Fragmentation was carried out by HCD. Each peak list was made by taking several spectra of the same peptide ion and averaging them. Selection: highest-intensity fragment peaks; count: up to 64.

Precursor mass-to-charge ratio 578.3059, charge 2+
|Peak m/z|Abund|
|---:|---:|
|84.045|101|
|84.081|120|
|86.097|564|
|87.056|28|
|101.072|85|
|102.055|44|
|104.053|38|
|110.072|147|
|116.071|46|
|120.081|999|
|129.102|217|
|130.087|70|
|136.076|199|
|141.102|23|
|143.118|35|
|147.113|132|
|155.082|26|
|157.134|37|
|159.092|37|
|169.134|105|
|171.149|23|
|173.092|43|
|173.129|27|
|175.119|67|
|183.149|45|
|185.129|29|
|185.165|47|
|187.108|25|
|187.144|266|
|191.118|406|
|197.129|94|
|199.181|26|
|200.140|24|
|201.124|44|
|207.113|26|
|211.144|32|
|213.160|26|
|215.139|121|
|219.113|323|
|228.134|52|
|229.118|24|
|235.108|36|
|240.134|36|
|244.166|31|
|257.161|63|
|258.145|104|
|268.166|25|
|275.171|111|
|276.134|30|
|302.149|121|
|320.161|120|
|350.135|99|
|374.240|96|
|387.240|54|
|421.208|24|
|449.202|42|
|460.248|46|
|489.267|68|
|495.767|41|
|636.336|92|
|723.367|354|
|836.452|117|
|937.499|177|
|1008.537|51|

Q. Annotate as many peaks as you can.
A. [(147.113, "y1"), (275.171, "y2"), (374.240, "y3"), (489.267, "y4"), (636.336, "y5"), (723.367, "y6"), (836.452, "y7"), (937.499, "y8"), (1008.537, "y9"), (219.113, "b2"), (320.161, "b3"), (129.102, "y1-H2O"), (130.087, "y1-NH3"), (257.161, "y2-H2O"), (258.145, "y2-NH3"), (460.248, "y8-H2O++"), (495.767, "y9-H2O++"), (302.149, "b3-H2O"), (191.118, "a2"), (155.082, "internal-AT-H2O"), (173.092, "internal-AT"), (173.129, "internal-LS-CO"), (187.144, "internal-TL-CO"), (197.129, "internal-TL-H2O"), (200.140, "internal-VQ-CO"), (201.124, "internal-LS"), (207.113, "internal-SF-CO"), (215.139, "internal-TL"), (228.134, "internal-VQ"), (235.108, "internal-SF"), (350.135, "internal-SFD"), (449.202, "internal-SFDV"), (84.045, "imm Q-NH3"), (84.081, "imm K-NH3"), (86.097, "imm L/I"), (101.072, "imm Q"), (120.081, "imm F")]

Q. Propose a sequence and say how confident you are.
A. FATLSFDVQK
Posterior probability: 99%